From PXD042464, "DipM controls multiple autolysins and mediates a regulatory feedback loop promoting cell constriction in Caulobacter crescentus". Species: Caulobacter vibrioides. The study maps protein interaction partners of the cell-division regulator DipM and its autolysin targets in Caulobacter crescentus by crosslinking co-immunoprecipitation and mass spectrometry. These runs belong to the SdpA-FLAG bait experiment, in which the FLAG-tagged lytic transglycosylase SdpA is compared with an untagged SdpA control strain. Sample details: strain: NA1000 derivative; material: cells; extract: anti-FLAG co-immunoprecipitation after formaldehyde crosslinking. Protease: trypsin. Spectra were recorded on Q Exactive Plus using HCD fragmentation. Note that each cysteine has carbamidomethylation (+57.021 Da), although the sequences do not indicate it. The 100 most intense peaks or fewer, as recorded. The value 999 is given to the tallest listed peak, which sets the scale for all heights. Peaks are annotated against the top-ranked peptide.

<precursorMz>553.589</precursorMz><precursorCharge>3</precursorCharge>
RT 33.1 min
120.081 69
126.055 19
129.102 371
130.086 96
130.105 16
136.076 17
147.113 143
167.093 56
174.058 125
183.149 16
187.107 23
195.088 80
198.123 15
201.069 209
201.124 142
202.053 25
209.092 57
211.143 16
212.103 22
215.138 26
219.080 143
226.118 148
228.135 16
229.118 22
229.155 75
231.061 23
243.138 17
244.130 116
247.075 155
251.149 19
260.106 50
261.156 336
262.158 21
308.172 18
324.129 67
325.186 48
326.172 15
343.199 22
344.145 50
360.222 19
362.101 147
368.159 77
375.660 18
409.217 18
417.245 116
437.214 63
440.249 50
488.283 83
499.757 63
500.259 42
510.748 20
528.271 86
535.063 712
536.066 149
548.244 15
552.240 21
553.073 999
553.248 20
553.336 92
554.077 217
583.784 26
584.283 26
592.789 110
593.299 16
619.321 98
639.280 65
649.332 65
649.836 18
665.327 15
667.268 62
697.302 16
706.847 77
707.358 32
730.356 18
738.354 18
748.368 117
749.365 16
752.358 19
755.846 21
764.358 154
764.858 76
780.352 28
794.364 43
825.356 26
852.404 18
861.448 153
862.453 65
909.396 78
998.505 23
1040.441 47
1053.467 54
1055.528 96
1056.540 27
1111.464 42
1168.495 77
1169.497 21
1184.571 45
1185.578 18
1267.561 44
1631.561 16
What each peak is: y1 = 147.113, y2 = 261.156, y3 = 360.222, y4 = 417.245, y5 = 488.283, y6 = 619.321, y7 = 748.368, y8 = 861.448, y9 = 998.505, y9++ = 499.757, y10 = 1055.528, y10++ = 528.271, y11 = 1184.571, y11++ = 592.789, y12++ = 649.332, y13++ = 706.847, y14++ = 764.358, b2 = 247.075, b3 = 362.101, b9 = 1040.441, y1-H2O = 129.102, y1-NH3 = 130.086, y2-NH3 = 244.130, y3-NH3 = 343.199, y7-H2O = 730.356, y11-H2O++ = 583.784, y14-NH3++ = 755.846, a2 = 219.080, int. GH-CO = 167.093, int. GH = 195.088, int. DI-CO = 201.124, int. AGV = 228.135, int. DI = 229.118, int. DD = 231.061, int. HL = 251.149, int. MAG = 260.106, int. GHL = 308.172, int. EGH = 324.129, int. DDI = 344.145, int. IEGH = 437.214, y1-H2O isotope = 130.105, y2 isotope = 262.158, y9++ isotope = 500.259, y11-H2O++ isotope = 584.283, y12++ isotope = 649.836, y7 isotope = 749.365, y14++ isotope = 764.858, y8 isotope = 862.453, y10 isotope = 1056.540, y11 isotope = 1185.578
Interpretation: MDDIEGHLEMAGVNK - high
Modifications: none; Formula: C68H111N19O25S2; Bonds covered: 14 of 14; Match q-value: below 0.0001; Protein match: DNA-directed RNA polymerase subunit beta (rpoB, B8GZW7); Residues: 1206-1220; Species: Caulobacter vibrioides; Residues whose order the peaks leave open: none